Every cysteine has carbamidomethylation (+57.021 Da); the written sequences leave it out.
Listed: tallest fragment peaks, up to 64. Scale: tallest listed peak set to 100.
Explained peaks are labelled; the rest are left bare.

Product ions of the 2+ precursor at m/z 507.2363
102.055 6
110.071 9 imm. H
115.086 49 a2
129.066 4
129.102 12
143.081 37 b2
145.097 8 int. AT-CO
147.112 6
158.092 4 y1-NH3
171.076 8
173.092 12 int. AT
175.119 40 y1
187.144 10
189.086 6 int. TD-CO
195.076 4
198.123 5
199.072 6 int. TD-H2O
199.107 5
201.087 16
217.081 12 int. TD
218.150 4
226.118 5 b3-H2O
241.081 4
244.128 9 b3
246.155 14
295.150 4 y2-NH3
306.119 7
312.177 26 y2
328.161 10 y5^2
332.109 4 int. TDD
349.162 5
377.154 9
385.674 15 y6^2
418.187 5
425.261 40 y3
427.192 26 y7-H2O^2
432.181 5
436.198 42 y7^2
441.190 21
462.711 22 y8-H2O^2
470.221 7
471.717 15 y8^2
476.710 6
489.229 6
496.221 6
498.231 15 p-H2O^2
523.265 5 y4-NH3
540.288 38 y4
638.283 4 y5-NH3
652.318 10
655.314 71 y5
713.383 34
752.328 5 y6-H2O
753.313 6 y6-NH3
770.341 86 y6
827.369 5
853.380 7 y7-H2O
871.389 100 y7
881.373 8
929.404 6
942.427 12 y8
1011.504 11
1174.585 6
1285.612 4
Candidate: AATDDDLHR
Confidence in the match: 0.99
Elemental formula: C40H64N14O17; Error: +0.7 ppm; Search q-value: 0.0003; Observed mass: 1012.458 Da

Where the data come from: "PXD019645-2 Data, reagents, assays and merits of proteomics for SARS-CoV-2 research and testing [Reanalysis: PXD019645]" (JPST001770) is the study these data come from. Protein digestion was performed with trypsin. The experiment used Orbitrap Fusion Lumos as its mass spectrometer.